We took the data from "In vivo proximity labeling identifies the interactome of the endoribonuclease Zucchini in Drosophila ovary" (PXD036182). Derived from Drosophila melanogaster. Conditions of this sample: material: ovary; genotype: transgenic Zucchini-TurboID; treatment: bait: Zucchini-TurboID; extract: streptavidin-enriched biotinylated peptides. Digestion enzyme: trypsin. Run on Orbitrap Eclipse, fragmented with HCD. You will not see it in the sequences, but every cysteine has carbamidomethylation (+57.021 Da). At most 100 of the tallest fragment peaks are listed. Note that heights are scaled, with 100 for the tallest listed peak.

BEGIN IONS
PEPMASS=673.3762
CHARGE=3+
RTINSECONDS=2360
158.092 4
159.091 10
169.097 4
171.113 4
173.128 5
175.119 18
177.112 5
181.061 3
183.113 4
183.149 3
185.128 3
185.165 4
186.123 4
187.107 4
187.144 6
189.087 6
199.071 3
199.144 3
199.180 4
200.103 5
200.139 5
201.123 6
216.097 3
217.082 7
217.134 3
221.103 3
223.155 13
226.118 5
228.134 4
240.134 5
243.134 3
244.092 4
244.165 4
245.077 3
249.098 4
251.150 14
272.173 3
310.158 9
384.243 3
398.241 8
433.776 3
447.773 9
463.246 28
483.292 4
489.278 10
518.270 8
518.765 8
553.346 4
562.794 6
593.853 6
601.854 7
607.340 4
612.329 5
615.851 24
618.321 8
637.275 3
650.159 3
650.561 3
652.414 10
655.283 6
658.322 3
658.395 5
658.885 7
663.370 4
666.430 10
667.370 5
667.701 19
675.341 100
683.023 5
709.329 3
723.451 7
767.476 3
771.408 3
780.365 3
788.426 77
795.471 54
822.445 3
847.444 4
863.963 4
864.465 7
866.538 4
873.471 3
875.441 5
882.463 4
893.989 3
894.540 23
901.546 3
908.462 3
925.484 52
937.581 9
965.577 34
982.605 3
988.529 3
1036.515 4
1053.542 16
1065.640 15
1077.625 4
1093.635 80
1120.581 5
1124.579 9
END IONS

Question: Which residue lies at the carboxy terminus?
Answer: Arginine, R.

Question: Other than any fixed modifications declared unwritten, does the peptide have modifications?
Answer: Modifications to report: none.

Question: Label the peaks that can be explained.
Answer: 175.119 y(1) +R, 489.278 y(4) +NTV, 618.321 y(5) +E, 675.341 y(6) +G, 788.426 y(7) +L, 925.484 y(8) +H, 463.246 y(8)++, 1053.542 y(9) +Q, 1124.579 y(10) +A, 562.794 y(10)++, 612.329 y(11)++ +V, 553.346 b(5), 666.430 b(6) +L, 795.471 b(7) +E, 398.241 b(7)++, 894.540 b(8) +V, 447.773 b(8)++, 965.577 b(9) +A, 483.292 b(9)++, 1093.635 b(10) +Q, 615.851 b(11)++ +H, 822.445 b(15)++, 158.092 y(1)-NH3, 908.462 y(8)-NH3, 1036.515 y(9)-NH3, 518.270 y(9)-H2O++, 518.765 y(9)-NH3++, 607.340 b(11)-NH3++, 863.963 b(16)-H2O++, 864.465 b(16)-NH3++, 767.476 a(7), 937.581 a(9), 1065.640 a(10), 667.370 p-H2O+++, 667.701 p-NH3+++, 171.113 internal-VA, 173.128 internal-TV-CO, 183.113 internal-TV-H2O, 200.103 internal-AQ, 201.123 internal-TV, 216.097 internal-NT, 223.155 internal-HL-CO, 243.134 internal-LE, 244.092 internal-EN, 251.150 internal-HL

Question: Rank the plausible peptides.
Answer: {"SPRLVLEVAQHLGENTVR": "99%"}

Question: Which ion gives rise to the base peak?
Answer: mz=675.341; ion=y(6); description=the last 6 residues (GENTVR), charge 1+

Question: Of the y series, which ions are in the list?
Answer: y1, y4, y5, y6, y7, y8, y9, y10 and y11.

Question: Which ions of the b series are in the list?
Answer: b5, b6, b7, b8, b9, b10, b11 and b15.

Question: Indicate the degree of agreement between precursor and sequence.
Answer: Calculation gives m/z 673.3762, hence an error of -0.1 ppm.